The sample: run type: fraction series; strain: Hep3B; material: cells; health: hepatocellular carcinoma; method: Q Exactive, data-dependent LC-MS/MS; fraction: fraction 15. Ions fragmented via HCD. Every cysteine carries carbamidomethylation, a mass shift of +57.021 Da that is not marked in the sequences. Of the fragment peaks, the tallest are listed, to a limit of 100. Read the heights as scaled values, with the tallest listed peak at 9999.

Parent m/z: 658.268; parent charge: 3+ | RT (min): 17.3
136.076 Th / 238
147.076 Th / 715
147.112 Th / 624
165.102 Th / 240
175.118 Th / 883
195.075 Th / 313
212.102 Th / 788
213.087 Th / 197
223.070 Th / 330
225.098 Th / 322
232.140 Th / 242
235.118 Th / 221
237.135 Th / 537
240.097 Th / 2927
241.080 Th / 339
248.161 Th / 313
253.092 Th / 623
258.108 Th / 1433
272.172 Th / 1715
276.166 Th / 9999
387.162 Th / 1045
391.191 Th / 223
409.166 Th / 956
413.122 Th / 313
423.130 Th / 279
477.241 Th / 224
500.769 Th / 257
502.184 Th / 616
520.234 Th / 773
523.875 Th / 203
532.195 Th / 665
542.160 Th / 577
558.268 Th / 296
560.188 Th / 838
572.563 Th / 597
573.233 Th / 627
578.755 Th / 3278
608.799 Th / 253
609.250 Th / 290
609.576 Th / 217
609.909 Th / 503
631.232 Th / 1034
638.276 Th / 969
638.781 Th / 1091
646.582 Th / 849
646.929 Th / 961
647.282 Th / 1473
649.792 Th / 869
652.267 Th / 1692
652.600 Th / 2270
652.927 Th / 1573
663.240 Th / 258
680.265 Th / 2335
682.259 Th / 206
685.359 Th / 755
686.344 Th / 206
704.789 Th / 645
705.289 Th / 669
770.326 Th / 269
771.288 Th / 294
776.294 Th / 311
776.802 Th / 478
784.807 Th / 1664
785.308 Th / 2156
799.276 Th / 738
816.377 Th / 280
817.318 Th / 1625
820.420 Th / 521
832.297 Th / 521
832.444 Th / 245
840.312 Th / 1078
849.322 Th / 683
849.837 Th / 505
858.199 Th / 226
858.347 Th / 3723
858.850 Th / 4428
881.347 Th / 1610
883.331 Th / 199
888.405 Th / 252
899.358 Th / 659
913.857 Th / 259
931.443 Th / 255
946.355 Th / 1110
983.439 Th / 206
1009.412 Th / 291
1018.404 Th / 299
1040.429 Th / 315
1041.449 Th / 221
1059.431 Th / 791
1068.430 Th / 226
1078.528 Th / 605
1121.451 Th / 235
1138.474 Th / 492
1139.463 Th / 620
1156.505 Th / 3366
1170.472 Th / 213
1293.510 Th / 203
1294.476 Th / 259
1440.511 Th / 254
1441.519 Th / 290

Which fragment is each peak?
175.118 is y1 +R, 276.166 is y2 +T, 391.191 is y3 +D, 520.234 is y4 +E, 680.265 is y5 +C, 817.318 is y6 +H, 409.166 is y6^2, 946.355 is y7 +E, 1156.505 is y9 +PL, 578.755 is y9^2, 704.789 is y11^2 +DH, 784.807 is y12^2 +C, 858.347 is y13^2 +F, 572.563 is y13^3, 258.108 is b2 +EQ, 1293.510 is b10, 849.322 is b13^2 +CED, 663.240 is y5-17, 1041.449 is y8-18, 638.781 is y10-17^2, 776.294 is y12-17^2, 849.837 is y13-17^2, 913.857 is y14-17^2, 240.097 is b2-18, 241.080 is b2-17, 387.162 is b3-18, 799.276 is b6-18, 1009.412 is b8-18, 1138.474 is b9-18, 1139.463 is b9-17, 638.276 is b10-18^2, 840.312 is b13-18^2, 652.267 is precursor-18^3, 652.600 is precursor-17^3, 225.098 is DH-28 internal, 235.118 is HP internal, 253.092 is DH internal, 413.122 is CDH internal, 423.130 is FCD internal, 477.241 is HPLE internal, 560.188 is FCDH internal, 705.289 is y11^2+i, 776.802 is y12-17^2+i, 785.308 is y12^2+i, 858.850 is y13^2+i

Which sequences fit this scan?
EQFCDHPLEHCEDTR (confident, 99%)